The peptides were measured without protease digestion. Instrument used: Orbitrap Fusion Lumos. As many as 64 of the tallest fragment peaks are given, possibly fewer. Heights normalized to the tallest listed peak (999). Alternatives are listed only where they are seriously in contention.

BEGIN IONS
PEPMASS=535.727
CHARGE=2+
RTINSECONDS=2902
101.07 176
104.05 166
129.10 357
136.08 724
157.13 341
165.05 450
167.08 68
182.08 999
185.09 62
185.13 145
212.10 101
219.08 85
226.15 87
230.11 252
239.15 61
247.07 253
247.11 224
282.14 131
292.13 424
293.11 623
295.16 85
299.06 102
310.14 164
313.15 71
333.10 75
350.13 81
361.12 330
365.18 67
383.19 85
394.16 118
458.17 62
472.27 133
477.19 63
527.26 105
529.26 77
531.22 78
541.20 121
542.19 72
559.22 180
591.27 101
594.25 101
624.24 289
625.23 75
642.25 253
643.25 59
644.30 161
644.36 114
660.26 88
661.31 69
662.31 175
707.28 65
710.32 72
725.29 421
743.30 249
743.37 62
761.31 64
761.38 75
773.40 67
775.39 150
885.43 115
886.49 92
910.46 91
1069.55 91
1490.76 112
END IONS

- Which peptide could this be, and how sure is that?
  - MDNPTTTQY: almost certain, 99%

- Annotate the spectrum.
  y1: 182.08
y2: 310.14
b2: 247.07
b3: 361.12
b4: 458.17
b5: 559.22
b6: 660.26
b7: 761.31
y2-18: 292.13
y2-17: 293.11
y3-17: 394.16
b5-18: 541.20
b5-17: 542.19
b6-18: 642.25
b7-18: 743.30
a2: 219.08
a5: 531.22
int. NP: 212.10
int. TQ: 230.11
int. NPT: 313.15
int. PTTTQ: 529.26
imm Q: 101.07
imm M: 104.05
imm Y: 136.08

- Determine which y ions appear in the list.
  y1 and y2.

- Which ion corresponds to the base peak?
  m/z 182.08 corresponds to y1, i.e. the last residue (Y), charge 1+.